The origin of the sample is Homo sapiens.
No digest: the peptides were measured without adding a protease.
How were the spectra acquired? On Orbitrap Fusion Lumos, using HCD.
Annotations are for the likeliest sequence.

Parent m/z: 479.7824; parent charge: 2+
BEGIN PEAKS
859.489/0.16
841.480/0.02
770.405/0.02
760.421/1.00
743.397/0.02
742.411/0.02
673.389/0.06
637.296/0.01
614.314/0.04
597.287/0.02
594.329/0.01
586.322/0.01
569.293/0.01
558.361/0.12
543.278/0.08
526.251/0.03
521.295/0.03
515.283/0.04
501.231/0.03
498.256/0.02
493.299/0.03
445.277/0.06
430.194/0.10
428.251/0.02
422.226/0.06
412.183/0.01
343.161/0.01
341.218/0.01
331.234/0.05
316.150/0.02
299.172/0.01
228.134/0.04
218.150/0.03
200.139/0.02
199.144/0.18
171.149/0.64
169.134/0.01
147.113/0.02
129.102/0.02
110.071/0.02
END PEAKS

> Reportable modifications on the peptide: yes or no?
No reportable modification.

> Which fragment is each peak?
y1 147.113 | y2 218.150 | y3 331.234 | y4 445.277 | y5 558.361 | y6 673.389 | y7 760.421 | y8 859.489 | b2 199.144 | y1-H2O 129.102 | y2-H2O 200.139 | y4-NH3 428.251 | y7-H2O 742.411 | y7-NH3 743.397 | y8-H2O 841.480 | a2 171.149 | int IN 228.134 | int NLA 299.172 | int SDI 316.150 | int INL 341.218 | int DIN 343.161 | int SDIN 430.194

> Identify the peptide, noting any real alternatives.
VVSDINLAK, 0.99

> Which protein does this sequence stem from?
All-trans-retinol dehydrogenase [NAD(+)] ADH4 (ADH4, P08319), residues 157 to 165.